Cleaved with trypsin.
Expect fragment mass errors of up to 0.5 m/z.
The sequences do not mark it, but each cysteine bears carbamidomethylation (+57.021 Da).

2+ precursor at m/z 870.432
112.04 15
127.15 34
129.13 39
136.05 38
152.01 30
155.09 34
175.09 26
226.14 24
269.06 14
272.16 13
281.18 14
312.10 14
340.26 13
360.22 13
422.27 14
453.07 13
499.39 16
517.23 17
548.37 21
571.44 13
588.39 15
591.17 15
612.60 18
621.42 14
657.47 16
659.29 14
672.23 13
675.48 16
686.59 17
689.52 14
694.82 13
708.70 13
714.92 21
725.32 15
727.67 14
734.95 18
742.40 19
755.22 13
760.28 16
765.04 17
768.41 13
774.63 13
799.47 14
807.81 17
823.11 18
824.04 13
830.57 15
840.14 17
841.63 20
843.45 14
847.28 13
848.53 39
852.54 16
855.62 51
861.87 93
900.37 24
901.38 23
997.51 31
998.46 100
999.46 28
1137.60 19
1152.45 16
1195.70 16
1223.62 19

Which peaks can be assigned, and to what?
998.46 [y10], 861.87 [p-18^2], 999.46 [y10 13C], 175.09 [y1], 901.38 [y9], 1223.62 [b11], 742.40 [b6], 734.95 [y13^2], 517.23 [y5], 1152.45 [b10], 725.32 [b6-17], 588.39 [y6], 659.29 [y7], 272.16 [b3]

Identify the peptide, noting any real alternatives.
SPSWQRPNQAAPSTGR
ID confidence: 0.99